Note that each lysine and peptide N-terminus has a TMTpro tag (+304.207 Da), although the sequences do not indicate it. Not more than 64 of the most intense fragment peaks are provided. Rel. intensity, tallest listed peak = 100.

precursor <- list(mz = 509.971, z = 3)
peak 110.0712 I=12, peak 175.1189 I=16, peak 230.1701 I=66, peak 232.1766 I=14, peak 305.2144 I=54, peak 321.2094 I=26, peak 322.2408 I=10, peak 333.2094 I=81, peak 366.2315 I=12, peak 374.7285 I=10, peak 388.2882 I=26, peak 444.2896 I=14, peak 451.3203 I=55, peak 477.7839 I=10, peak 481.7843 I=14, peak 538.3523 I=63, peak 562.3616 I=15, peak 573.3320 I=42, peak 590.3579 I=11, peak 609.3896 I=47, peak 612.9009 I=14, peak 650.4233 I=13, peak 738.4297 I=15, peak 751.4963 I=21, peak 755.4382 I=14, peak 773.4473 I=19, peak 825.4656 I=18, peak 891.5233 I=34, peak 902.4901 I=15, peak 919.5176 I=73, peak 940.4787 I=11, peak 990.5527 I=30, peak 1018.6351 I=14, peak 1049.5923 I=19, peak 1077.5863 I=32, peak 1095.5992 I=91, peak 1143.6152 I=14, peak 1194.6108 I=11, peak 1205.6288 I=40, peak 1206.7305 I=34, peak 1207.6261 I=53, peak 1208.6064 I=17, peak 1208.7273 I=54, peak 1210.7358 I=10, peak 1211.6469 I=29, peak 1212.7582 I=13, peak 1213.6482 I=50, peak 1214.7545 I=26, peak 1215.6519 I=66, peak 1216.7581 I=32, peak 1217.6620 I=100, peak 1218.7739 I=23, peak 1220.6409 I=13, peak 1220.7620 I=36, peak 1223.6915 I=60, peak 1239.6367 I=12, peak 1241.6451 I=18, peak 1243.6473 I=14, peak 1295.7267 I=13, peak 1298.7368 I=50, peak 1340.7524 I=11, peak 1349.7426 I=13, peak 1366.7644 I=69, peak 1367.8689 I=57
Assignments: 919.52 (b5); 538.35 (y2); 451.32 (y1); 305.21 (tag ion); 609.39 (y3); 573.33 (b2-17); 891.52 (a5); 1077.59 (b7); 990.55 (b6); 1049.59 (a7); 773.45 (b4-17); 825.47 (y5); 738.43 (y4); 902.49 (b5-17); 562.36 (a2); 590.36 (b2)
Hits:
1. RELSEASK: 99%
Monoisotopic mass: 1526.8914 Da
Intensity explained: 28%
Bonds covered: 6 of 7
Protein's organism: Mus musculus

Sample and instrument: The sample was obtained from Mus musculus. Recorded for this sample: strain: C57BL/6J; genotype: wild type; mixed in run: ages 6, 15, 24 and 30 months. enzyme=trypsin. MS/MS acquired on Orbitrap Fusion Lumos.